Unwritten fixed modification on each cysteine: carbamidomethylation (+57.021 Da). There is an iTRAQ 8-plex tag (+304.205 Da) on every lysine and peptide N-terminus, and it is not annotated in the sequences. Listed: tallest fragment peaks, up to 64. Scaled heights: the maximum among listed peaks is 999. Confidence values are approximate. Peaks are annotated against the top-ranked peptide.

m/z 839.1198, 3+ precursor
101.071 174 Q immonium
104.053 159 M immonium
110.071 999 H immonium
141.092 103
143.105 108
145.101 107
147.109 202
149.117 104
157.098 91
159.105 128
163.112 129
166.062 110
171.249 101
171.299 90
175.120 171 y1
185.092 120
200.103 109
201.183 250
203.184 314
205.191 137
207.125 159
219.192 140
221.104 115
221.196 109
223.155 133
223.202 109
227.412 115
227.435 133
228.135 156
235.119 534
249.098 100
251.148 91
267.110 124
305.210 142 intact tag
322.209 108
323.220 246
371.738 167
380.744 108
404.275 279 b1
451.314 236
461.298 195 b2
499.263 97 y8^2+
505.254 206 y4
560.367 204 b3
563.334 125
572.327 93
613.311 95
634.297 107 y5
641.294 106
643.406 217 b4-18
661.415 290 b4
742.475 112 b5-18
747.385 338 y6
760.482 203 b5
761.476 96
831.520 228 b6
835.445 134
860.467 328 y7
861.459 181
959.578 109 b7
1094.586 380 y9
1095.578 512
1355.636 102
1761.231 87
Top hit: VGVTVAQTTMEPHLLEACVR
Probability: 90%
Mods: only the fixed ones | Chemical formula: C101[13C]7H183N30[15N]O33S2 | Monoisotopic mass: 2514.3241 Da | Intensity explained: 43% | Bonds covered: 14 of 19 | Measured neutral mass: 2514.338 Da

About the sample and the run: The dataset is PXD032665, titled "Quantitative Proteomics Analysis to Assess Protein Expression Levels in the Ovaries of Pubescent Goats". The sample derives from Capra hircus. Sample conditions: strain: Anhui white goat; material: ovary; itraq mix: prepubertal and pubertal ovaries. The proteins had been digested by trypsin. Acquired on Q Exactive HF.